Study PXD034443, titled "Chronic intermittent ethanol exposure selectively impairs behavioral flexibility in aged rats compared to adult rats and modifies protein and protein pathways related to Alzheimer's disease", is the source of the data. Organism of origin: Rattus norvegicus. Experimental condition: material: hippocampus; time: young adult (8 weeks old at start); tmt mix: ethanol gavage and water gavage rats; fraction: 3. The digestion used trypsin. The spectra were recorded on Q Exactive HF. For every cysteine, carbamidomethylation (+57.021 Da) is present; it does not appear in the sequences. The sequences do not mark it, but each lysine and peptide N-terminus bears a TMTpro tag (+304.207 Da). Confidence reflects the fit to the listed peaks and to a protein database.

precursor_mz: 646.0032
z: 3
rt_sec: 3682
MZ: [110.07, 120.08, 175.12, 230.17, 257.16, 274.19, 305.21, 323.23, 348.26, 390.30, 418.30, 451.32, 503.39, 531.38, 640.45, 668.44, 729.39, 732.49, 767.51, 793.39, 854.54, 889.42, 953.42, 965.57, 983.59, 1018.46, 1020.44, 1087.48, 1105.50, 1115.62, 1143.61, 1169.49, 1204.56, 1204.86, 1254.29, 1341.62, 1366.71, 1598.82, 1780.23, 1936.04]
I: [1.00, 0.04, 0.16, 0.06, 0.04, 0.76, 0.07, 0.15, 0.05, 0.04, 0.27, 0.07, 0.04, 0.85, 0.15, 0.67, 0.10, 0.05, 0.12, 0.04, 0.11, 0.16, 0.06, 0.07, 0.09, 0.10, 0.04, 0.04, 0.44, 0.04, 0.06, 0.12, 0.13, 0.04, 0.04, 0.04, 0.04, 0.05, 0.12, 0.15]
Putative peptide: LLHVSECM[+15.9949]GTVDVR
Conf.: 99%
Formula: C75[13C]7H139N21[15N]2O26S2; Calculated monoisotopic mass: 1934.9879 Da; Precursor error: -0.0 ppm; Protein: Sodium/calcium exchanger 2 (Slc8a2, P48768); Protein positions: 531-544; Species: Rattus norvegicus
Labelled peaks: [(110.07, "H immonium"), (531.38, "b2"), (274.19, "y2"), (668.44, "b3"), (1105.50, "y10-CH4SO"), (418.30, "b1"), (175.12, "y1"), (889.42, "y8-CH4SO"), (640.45, "a3"), (1204.56, "y11-CH4SO"), (767.51, "b4"), (1169.49, "y10"), (854.54, "b5"), (729.39, "y7-CH4SO"), (1018.46, "y9-CH4SO"), (983.59, "b6"), (965.57, "b6-H2O"), (305.21, "whole tag"), (953.42, "y8"), (1143.61, "b7"), (1598.82, "b12-CH4SO"), (1341.62, "y12-CH4SO"), (390.30, "a1"), (1115.62, "a7"), (257.16, "y2-NH3"), (503.39, "a2"), (793.39, "y7")]